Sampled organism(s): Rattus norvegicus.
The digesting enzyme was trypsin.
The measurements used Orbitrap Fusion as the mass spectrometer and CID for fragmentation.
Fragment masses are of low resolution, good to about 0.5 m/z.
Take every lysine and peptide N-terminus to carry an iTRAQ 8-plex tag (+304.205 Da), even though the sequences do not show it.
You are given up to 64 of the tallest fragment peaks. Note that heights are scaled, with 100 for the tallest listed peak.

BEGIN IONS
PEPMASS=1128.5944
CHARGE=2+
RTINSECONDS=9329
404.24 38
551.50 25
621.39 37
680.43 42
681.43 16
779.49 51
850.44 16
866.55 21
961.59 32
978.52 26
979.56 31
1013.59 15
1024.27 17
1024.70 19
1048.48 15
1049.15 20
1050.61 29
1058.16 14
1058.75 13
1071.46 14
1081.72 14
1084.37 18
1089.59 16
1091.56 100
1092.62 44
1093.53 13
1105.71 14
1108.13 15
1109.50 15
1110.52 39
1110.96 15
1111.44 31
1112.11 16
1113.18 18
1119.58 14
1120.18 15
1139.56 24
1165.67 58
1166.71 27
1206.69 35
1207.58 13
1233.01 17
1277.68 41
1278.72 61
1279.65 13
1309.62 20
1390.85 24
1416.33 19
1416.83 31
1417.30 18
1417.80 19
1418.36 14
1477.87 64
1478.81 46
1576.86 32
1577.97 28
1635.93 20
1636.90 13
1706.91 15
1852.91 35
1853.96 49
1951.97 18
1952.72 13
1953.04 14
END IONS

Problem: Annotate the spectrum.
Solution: [(621.39, "y5"), (850.44, "y7 +ND"), (978.52, "y8 +Q"), (1091.56, "y9 +L"), (1206.69, "y10 +D"), (1277.68, "y11 +A"), (1390.85, "y12 +L"), (1477.87, "y13 +S"), (1576.86, "y14 +V"), (1852.91, "y16 +FE"), (404.24, "b1 +V"), (551.50, "b2 +F"), (680.43, "b3 +E"), (779.49, "b4 +V"), (866.55, "b5 +S"), (979.56, "b6 +L"), (1050.61, "b7 +A"), (1165.67, "b8 +D"), (1278.72, "b9 +L"), (1635.93, "b12 +QND"), (961.59, "b6-H2O"), (1119.58, "p-H2O++"), (681.43, "b3 iso1"), (1092.62, "y9 iso1"), (1166.71, "b8 iso1"), (1207.58, "y10 iso1"), (1279.65, "b9 iso1"), (1478.81, "y13 iso1"), (1577.97, "y14 iso1"), (1636.90, "b12 iso1"), (1853.96, "y16 iso1")]

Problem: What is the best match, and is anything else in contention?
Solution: VFEVSLADLQNDEVAFR (secure, 99%)

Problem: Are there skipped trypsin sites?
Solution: Zero missed sites.